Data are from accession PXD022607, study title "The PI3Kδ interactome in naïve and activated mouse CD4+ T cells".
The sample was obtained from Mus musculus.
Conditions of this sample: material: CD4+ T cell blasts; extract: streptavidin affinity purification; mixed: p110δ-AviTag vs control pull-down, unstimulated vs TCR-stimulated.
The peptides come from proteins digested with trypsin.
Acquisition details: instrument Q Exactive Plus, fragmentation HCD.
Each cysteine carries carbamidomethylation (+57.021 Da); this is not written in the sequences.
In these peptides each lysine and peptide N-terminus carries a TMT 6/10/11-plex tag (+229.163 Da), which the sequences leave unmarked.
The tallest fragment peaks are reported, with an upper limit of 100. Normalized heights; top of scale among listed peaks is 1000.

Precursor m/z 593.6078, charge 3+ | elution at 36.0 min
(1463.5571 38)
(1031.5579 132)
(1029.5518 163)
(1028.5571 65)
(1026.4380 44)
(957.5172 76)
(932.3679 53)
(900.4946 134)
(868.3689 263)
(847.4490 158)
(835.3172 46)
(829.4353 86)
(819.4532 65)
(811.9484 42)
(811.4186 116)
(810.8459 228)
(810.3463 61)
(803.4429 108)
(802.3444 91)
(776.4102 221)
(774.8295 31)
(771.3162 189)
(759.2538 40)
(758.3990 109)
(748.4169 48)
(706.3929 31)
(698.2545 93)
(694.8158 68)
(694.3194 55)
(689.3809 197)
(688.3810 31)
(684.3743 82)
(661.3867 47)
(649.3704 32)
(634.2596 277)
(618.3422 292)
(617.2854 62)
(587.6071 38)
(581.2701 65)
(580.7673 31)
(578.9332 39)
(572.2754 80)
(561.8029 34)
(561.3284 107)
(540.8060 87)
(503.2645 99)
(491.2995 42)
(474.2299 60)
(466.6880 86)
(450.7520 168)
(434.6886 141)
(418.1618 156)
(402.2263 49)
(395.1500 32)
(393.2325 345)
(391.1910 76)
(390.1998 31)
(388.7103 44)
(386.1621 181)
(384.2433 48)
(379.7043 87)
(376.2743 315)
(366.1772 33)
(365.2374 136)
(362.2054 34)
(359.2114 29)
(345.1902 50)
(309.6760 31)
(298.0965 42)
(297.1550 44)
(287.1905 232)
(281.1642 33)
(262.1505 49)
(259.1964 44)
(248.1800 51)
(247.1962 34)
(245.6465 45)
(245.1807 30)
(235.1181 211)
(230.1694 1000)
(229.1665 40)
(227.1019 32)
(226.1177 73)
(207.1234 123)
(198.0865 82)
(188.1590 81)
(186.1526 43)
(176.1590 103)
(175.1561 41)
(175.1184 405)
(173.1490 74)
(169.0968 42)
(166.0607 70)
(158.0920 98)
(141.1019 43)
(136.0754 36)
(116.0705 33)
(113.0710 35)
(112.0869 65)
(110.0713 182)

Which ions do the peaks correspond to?
y1 +R = 175.1184 | y2 +S = 262.1505 | y5 +CEM[Oxidation] = 698.2545 | y6 +H = 835.3172 | y6 2+ = 418.1618 | y7 +P = 932.3679 | y7 2+ = 466.6880 | b1 +Y = 393.2325 | b4 +PAG = 618.3422 | b5 +A = 689.3809 | b6 +S = 776.4102 | b7 +A = 847.4490 | y1-NH3 = 158.0920 | y3-CH4SO = 345.1902 | y4-CH4SO = 474.2299 | y5-CH4SO = 634.2596 | y6-CH4SO = 771.3162 | y6-CH4SO 2+ = 386.1621 | y7-CH4SO = 868.3689 | y7-CH4SO 2+ = 434.6886 | y9-CH4SO = 1026.4380 | b6-H2O = 758.3990 | b7-H2O = 829.4353 | a1 = 365.2374 | a5 = 661.3867 | a6 = 748.4169 | a7 = 819.4532 | precursor-CH4SO 3+ = 572.2754 | precursor-H2O 3+ = 587.6071 | int PAG = 226.1177 | int PAGA = 297.1550 | int PHC = 395.1500 | Imm-H = 110.0713 | Imm-R-NH3 = 112.0869 | Imm-Y = 136.0754 | intact tag = 230.1694

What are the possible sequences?
YPAGASAPHCEM[Oxidation]SR - very likely, 95%